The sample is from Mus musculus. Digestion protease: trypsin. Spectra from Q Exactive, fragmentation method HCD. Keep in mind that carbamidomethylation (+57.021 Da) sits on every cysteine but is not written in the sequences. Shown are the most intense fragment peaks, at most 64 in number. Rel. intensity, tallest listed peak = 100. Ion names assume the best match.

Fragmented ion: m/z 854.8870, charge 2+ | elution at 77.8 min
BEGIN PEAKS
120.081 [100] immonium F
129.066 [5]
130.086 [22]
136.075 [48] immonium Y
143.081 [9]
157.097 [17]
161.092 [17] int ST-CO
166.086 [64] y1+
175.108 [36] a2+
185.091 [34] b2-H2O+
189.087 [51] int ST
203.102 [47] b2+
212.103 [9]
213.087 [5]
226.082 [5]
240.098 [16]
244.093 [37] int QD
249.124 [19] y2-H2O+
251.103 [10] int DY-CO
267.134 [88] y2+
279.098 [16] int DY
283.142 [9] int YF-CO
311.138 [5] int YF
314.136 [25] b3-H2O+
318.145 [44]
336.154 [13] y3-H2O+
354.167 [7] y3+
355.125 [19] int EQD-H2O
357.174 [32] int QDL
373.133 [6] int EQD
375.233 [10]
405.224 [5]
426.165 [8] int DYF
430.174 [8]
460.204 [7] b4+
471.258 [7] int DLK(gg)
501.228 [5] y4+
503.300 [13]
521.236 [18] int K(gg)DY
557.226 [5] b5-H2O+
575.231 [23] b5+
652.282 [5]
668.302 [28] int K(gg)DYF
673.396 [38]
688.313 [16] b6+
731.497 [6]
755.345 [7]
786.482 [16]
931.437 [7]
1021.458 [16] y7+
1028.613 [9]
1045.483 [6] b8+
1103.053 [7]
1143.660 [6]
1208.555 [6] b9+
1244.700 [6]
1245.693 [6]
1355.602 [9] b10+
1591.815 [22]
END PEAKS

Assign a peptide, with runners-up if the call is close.
TTEQDLK(gg)DYFSTF
Match confidence: very high

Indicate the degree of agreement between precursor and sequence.
Theoretical m/z = 854.8887, thus error = -2.0 ppm.

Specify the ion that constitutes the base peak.
m/z 120.081 is identified as immonium F, representing the immonium ion of phenylalanine.

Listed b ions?
b2, b4, b5, b6, b8, b9 and b10.